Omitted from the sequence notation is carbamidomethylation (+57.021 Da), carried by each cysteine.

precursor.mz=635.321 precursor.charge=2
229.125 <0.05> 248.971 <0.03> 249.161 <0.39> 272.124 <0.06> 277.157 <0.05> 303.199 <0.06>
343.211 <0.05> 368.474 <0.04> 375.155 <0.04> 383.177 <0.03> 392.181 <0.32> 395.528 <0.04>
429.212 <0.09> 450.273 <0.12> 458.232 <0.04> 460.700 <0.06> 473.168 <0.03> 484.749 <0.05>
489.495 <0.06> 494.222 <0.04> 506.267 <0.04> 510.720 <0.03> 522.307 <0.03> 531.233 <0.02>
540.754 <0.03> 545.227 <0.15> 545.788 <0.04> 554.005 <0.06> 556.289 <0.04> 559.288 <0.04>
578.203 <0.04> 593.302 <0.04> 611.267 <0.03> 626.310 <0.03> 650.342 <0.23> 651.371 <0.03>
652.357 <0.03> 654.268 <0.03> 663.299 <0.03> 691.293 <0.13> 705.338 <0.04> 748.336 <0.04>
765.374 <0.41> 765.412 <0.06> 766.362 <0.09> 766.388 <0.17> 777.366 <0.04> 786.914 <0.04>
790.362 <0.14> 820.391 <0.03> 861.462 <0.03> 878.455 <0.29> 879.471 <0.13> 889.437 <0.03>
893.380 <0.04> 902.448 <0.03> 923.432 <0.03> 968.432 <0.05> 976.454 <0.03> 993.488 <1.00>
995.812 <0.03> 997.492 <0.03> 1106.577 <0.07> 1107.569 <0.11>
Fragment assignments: [(993.49, "y9"), (765.37, "y7"), (249.16, "a2"), (392.18, "b3"), (878.46, "y8"), (650.34, "y6"), (450.27, "y4"), (1106.58, "y10"), (303.20, "y3"), (277.16, "b2"), (626.31, "precursor-H2O++"), (976.45, "y9-NH3")]
ID: YLDLDEAFVGK [99%]
PTMs: none
Formula: C59H88N12O19
Intensity explained: 53%
Backbone bonds with an ion: 7 of 10
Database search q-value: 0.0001
Protein: Methyltransferase (CCNA_01748, A0A0H3C8W5)
Protein positions: 131-141
Neutral mass: 1268.627 Da
Order not shown by the fragments: E6-A7, V9-K11

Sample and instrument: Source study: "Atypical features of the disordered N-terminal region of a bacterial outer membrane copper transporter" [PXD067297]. Species of origin: Caulobacter vibrioides NA1000. Sample details: strain: NA1000; medium: PYE. The digestion used trypsin. Run on timsTOF Pro.